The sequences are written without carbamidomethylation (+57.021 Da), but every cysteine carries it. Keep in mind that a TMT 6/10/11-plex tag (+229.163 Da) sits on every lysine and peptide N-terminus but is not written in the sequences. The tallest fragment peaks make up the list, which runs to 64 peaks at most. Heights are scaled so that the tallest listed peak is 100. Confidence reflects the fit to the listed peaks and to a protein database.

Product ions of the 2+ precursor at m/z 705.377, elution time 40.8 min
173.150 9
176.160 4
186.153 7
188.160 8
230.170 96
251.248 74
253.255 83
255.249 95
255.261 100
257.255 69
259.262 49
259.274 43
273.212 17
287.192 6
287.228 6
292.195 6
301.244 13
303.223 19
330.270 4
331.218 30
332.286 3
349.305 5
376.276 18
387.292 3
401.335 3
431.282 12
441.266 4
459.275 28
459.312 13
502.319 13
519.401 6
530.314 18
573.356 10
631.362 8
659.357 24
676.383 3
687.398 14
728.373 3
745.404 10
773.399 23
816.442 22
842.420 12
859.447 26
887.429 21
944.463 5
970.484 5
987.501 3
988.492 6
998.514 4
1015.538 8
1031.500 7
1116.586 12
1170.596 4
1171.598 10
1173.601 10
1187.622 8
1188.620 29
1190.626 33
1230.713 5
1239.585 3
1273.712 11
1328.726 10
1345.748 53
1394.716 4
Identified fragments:
intact tag 230.170
b1 331.218
b2 459.275
b4 659.357
b5 773.399
y5-64 816.442
a1 303.223
y1 376.276
b3 530.314
y4-64 687.398
a3 502.319
y2-64 459.312
a2 431.282
y3-64 573.356
a5 745.404
a4 631.362
y7-64 1015.538
b7-64 970.484
b2-18 441.266
Interpretation: TQAENNM(+15.99)K
Confidence in the match: 0.99
Chemical formula: C52[13C]8H102N14[15N]2O20S
Organism: Mytilus galloprovincialis
Measured neutral mass: 1408.739 Da
Residues the ladder does not order: N6-M7

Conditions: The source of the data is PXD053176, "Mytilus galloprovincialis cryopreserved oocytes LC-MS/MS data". The origin of the sample is Mytilus galloprovincialis. Sample details: material: oocytes; multiplexed conditions: seawater control, DMSO 1.5 M, ethylene glycol 1.5 M, each cryoprotectant with flash freezing or monitored slow freezing; fraction: 3. Proteolysis: trypsin. The experiment used LTQ Orbitrap Elite as its mass spectrometer.